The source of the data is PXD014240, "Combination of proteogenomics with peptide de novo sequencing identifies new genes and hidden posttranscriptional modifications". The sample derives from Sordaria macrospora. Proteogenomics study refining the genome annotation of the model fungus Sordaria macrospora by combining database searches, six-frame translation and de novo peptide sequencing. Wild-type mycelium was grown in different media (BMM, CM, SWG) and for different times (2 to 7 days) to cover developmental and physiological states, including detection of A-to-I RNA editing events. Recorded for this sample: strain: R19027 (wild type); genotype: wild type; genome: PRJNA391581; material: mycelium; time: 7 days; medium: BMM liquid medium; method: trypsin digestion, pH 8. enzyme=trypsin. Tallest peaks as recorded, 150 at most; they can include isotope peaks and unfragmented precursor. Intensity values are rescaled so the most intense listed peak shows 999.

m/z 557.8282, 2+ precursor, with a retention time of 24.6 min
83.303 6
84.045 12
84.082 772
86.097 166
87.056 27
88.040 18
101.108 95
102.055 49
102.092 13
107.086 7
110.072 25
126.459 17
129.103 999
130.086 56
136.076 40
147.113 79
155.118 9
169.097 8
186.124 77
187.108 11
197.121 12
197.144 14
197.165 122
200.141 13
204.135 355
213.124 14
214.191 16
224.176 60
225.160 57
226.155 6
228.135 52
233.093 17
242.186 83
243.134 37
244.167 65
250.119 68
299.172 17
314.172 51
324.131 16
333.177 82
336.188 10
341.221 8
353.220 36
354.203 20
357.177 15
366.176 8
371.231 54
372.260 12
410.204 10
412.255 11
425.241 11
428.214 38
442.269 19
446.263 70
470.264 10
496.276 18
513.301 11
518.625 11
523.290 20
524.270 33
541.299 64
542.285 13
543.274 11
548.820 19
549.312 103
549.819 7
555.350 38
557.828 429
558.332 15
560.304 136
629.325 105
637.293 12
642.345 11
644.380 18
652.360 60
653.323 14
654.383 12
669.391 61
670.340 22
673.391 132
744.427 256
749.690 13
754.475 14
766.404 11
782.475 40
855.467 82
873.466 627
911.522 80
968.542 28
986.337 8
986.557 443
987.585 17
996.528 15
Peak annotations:
y1 147.113
y2 204.135
y3 333.177
y4 446.263
y5 560.304
y6 673.391
y7 744.427
y8 873.466
y9 986.557
b2 242.186
b3 371.231
b4 442.269
b5 555.350
b6 669.391
b7 782.475
b8 911.522
b9 968.542
y1-H2O 129.103
y1-NH3 130.086
y2-H2O 186.124
y2-NH3 187.108
y5-H2O 542.285
y5-NH3 543.274
y8-H2O 855.467
b2-H2O 224.176
b2-NH3 225.160
b3-H2O 353.220
b3-NH3 354.203
b4-NH3 425.241
b6-NH3 652.360
a1 101.108
a2 214.191
p-H2O^2 548.820
p-NH3^2 549.312
p^2 557.828
int. LN-CO 200.141
int. LN 228.135
int. LE 243.134
int. ALN 299.172
int. LEA 314.172
int. LNL 341.221
int. NLE 357.177
int. ALNL 412.255
int. EALN 428.214
int. LNLE 470.264
imm. E-H2O 84.045
imm. K-NH3 84.082
imm. L/I 86.097
imm. N 87.056
imm. E 102.055
p^2+i 558.332
Best candidate: KLEALNLEGK - almost certain, 99%
Chemical formula: C49H87N13O16 | Calculated monoisotopic mass: 1113.6394 Da | Backbone bonds with an ion: 9 of 9 | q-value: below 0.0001 | Measured neutral mass: 1113.642 Da | Order not shown by the fragments: none